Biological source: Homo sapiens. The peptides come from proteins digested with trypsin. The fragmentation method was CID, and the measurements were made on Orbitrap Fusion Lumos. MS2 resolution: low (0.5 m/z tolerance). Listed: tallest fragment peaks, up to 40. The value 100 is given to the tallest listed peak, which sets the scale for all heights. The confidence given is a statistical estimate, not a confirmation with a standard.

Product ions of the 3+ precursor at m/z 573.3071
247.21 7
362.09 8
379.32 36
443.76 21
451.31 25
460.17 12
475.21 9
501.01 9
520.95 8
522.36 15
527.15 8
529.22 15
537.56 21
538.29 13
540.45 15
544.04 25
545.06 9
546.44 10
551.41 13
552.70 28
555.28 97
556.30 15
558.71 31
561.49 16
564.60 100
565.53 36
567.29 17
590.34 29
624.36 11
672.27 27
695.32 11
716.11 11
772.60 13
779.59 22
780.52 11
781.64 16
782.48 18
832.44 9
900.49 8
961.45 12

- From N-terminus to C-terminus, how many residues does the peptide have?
  The peptide is 12 residues long.

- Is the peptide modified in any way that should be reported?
  Yes: a TMTpro tag on the N-terminus.

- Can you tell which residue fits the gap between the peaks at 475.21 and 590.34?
  gap=115.13; residue=aspartate (D); residue mass=115.03

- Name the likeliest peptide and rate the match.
  (tmtpro)-LGDLEEAPERER (very strong)

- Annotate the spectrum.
  247.21 (y6-H2O+++), 379.32 (y6++), 443.76 (y7++), 460.17 (y3), 475.21 (b2), 564.60 (y9++), 590.34 (b3), 772.60 (b11++), 832.44 (b5), 961.45 (b6)

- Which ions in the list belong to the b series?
  b2, b3, b5, b6 and b11.